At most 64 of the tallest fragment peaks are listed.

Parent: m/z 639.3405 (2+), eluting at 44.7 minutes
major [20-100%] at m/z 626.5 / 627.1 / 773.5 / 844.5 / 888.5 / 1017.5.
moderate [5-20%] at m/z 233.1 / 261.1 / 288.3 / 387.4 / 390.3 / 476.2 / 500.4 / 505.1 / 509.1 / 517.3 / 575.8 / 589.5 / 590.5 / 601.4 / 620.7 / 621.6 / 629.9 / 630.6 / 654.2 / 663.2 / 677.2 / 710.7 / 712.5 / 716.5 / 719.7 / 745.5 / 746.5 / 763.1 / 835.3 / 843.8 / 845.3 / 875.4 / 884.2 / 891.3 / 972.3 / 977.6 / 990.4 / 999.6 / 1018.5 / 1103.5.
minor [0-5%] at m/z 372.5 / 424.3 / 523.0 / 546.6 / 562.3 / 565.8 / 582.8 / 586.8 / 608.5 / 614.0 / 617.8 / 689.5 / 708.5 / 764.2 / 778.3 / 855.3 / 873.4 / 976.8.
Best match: FLEDGDTLVIR, probability 99%
Molecular formula: C57H92N14O19
Calculated mass: 1276.6663 Da
Bond coverage: 10 of 10
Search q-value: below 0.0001
Measured neutral mass: 1276.666 Da
Order taken from the database: none
Identified fragments: a2 = 233.1; b2 = 261.1; y2 = 288.3; y3 or y7++ = 387.4; b3 = 390.3; y4 = 500.4; b4 = 505.1; b5 = 562.3; y10++ = 565.8; y5 = 601.4; precursor-H2O++ = 630.6; b6 = 677.2; y6 = 716.5; y7 = 773.5; b7 = 778.3; b8-H2O = 873.4; y8 = 888.5; b8 = 891.3; b9 = 990.4; y9 = 1017.5; y9 isotope = 1018.5; b10 = 1103.5

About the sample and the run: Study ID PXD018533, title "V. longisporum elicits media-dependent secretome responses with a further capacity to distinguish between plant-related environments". This sample is of Verticillium longisporum origin. The study compares the secreted proteins (exoproteome) of the vascular plant pathogen Verticillium longisporum grown in different media, including non-plant media, pectin-rich simulated xylem medium and xylem sap extracted from Brassica napus. Pre-grown mycelium was shifted into each medium for four days, and supernatant proteins were analysed by gel-based label-free LC-MS/MS. The sample: strain: Vl43; material: culture supernatant (exoproteome); medium: simulated xylem medium; time: 4 days in test medium after 4 days pre-culture. Digest: trypsin. Precursors were fragmented using CID; instrument: LTQ Orbitrap Velos. Low-resolution MS/MS; allow 0.5 m/z on fragment masses.